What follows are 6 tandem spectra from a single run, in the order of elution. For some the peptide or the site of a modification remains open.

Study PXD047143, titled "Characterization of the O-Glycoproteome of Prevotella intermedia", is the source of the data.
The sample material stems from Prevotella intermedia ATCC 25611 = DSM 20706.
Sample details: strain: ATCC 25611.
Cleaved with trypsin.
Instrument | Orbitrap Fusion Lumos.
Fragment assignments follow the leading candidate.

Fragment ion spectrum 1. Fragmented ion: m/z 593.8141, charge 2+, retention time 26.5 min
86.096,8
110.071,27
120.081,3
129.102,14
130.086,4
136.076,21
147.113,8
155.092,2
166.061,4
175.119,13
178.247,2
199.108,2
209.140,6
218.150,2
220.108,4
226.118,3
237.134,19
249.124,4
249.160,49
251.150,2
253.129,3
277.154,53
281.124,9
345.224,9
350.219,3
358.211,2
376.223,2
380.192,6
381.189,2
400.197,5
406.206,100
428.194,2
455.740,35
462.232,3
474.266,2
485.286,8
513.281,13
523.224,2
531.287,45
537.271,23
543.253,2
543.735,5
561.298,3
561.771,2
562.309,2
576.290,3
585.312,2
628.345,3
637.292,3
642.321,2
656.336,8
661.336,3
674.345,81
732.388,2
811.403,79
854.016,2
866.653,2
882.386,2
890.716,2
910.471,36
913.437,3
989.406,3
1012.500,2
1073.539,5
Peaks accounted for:
ion	m/z
y1 +R	175.12
y3 +AV	345.22
y4 +E	474.27
y5 +G	531.29
y6 +E[+14.0157]	674.35
y7 +H	811.40
y7^2	406.21
y8 +V	910.47
y8^2	455.74
y9 +Y	1073.54
y9^2	537.27
b2 +LY	277.15
b3 +V	376.22
b4 +H	513.28
b5 +E[+14.0157]	656.34
b8 +GEA	913.44
b9 +V	1012.50
b3-H2O	358.21
a2	249.16
a4	485.29
a5	628.35
int(VH-CO)	209.14
int(VH)	237.13
int(HE[+14.0157]-CO)	253.13
int(HE[+14.0157])	281.12
int(VHE[+14.0157])	380.19
int(YVH)	400.20
int(YVHE[+14.0157])	543.25
Imm-L/I	86.10
Imm-H	110.07
Imm-Y	136.08
Proposed sequence: LYVHE[+14.0157]GEAVR
Match confidence: highly likely, 90%

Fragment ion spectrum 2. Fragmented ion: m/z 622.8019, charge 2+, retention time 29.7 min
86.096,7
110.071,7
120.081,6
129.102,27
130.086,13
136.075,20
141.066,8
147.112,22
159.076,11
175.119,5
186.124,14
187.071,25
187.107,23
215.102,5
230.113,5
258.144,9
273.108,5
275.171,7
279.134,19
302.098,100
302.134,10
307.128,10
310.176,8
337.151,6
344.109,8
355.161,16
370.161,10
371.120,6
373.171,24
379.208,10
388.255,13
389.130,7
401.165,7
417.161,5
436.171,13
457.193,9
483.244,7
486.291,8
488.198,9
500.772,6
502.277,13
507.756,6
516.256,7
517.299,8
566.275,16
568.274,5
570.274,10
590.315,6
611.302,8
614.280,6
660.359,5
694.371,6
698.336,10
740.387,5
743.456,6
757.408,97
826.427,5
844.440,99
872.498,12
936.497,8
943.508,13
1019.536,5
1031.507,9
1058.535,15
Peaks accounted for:
ion	m/z
y1 +K	147.11
y2 +Q	275.17
y3 +L	388.26
y4 +E	517.30
y5 +E[+14.0157]	660.36
y6 +P	757.41
y6^2	379.21
y7 +S	844.44
y8 +V	943.51
y9 +D	1058.54
b2 +AD	187.07
b3 +D	302.10
b4 +V	401.17
b5 +S	488.20
y1-H2O	129.10
y1-NH3	130.09
y2-NH3	258.14
y6-NH3	740.39
y7-H2O	826.43
a2	159.08
a4	373.17
int(VS)	187.11
int(DV)	215.10
int(E[+14.0157]E)	273.11
int(DVS)	302.13
int(PE[+14.0157]E)	370.16
int(DDVS)	417.16
int(SPE[+14.0157]E)	457.19
int(PE[+14.0157]EL)	483.24
int(PE[+14.0157]ELQ)	611.30
Imm-L/I	86.10
Proposed sequence: ADDVSPE[+14.0157]ELQK
Match confidence: more likely than not, 80%
Could also be: ADDVSPEE[+14.0157]LQK [less likely, 5%]
Positional isomers that this scan does not fully resolve.

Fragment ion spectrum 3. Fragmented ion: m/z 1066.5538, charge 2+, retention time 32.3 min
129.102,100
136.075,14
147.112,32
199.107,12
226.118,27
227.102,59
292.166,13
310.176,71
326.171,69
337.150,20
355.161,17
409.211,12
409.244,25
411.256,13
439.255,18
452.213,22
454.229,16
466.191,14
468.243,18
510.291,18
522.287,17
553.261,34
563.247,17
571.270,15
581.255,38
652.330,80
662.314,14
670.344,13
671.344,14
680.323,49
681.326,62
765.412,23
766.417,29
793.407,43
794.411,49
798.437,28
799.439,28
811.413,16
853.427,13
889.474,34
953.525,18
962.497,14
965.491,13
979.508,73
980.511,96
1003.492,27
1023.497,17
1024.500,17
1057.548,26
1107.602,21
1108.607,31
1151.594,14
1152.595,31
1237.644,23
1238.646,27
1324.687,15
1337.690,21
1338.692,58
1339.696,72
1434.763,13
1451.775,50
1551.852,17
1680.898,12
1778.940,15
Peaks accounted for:
ion	m/z
y1 +K	147.11
y5	652.33
y8 +TIN	980.51
y9 +K	1108.61
y10 +E	1237.64
y11 +T	1338.69
b6	794.41
b8 +TE	1024.50
b9 +K	1152.60
y8-H2O	962.50
y16-H2O^2	979.51
a1	129.10
a6	766.42
p-H2O^2	1057.55
Imm-Y	136.08
y10 iso1	1238.65
y11 iso1	1339.70
Proposed sequence: K[+27.9949]IIYTM[+15.9949]TEKTINDIYNK
Match confidence: less likely, 35%
Could also be: another sequence or form [more likely than not, 65%]

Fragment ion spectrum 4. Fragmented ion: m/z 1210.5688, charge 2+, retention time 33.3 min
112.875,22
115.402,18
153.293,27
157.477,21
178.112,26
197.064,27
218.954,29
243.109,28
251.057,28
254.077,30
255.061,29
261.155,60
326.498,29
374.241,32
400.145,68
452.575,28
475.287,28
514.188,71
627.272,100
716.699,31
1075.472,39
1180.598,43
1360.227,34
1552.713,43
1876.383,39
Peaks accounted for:
ion	m/z
y2 +NK	261.16
y3 +L	374.24
y4 +T	475.29
y10	1180.60
y13 +EQD	1552.71
b3 +[+42.0106]-DNQ	400.15
b4 +N	514.19
b5 +I	627.27
b2-H2O	254.08
b2-NH3	255.06
int(NQ)	243.11
Proposed sequence: [+42.0106]-DNQNIQIEQDGQKNDYTLNK
Match confidence: about even, 40%
Could also be: another sequence or form [about even, 60%]

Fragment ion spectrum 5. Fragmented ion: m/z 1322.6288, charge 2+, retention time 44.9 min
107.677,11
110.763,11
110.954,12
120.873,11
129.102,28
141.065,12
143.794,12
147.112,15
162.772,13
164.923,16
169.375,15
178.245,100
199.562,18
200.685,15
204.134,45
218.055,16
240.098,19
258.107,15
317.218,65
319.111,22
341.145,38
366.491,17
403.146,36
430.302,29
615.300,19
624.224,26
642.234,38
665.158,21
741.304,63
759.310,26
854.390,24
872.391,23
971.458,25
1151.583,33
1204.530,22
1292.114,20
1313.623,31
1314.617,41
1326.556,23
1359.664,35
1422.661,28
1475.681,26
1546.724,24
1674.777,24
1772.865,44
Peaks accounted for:
ion	m/z
y1 +K	147.11
y2 +G	204.13
y3 +L	317.22
y4 +I	430.30
y10	1151.58
y12 +HA	1359.66
y16	1772.87
b2 +EQ	258.11
b7	759.31
b8 +I	872.39
b9 +V	971.46
b13	1422.66
y1-H2O	129.10
b2-H2O	240.10
b3-H2O	341.15
b6-H2O	642.23
b7-H2O	741.30
b8-H2O	854.39
b14-H2O	1475.68
p-H2O^2	1313.62
int(TGED)	403.15
Proposed sequence: EQTGEDVIVQADHAGLEC[+119.0041]SIILGK
Match confidence: less likely, 35%
Could also be: another sequence or form [more likely than not, 65%]

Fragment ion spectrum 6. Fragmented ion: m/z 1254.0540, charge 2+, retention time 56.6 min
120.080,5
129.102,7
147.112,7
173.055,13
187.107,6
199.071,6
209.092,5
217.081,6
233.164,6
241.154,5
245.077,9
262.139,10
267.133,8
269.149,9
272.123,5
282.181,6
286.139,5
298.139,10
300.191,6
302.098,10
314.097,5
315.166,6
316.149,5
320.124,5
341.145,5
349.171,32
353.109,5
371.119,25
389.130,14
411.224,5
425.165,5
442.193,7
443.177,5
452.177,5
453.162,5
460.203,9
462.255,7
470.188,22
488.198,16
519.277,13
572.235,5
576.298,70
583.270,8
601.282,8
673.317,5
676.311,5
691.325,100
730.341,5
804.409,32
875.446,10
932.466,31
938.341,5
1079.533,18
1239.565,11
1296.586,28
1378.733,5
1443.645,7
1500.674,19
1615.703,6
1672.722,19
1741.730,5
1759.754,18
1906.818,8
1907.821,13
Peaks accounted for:
ion	m/z
y1 +K	147.11
y2 +D	262.14
y3 +S	349.17
y4 +I	462.26
y5 +G	519.28
y6 +G	576.30
y7 +N[+0.9840]	691.33
y8 +L	804.41
y9 +A	875.45
y10 +G	932.47
y11 +F	1079.53
y12 +C[+57.0215]	1239.57
y13 +G	1296.59
y14 +F	1443.65
y15 +G	1500.67
y16 +D	1615.70
y17 +G	1672.72
y18 +S	1759.75
y19 +F	1906.82
b2 +GD	173.06
b3 +E	302.10
b4 +S	389.13
b5 +V	488.20
b6 +L	601.28
y1-H2O	129.10
y7-H2O	673.32
y18-H2O	1741.73
b4-H2O	371.12
b5-H2O	470.19
b6-H2O	583.27
b7-H2O	730.34
a5	460.20
int(SV)	187.11
int(ES-H2O)	199.07
int(ES)	217.08
int(DE)	245.08
int(SVL-H2O)	282.18
int(LN[+0.9840]G)	286.14
int(ESV-H2O)	298.14
int(SVL)	300.19
int(GGIS)	315.17
int(ESV)	316.15
int(DGF)	320.12
Imm-F	120.08
y19 iso1	1907.82
Proposed sequence: GDESVLFSGDGFGC[+57.0215]FGALN[+0.9840]GGISDK
Match confidence: almost certain, 99%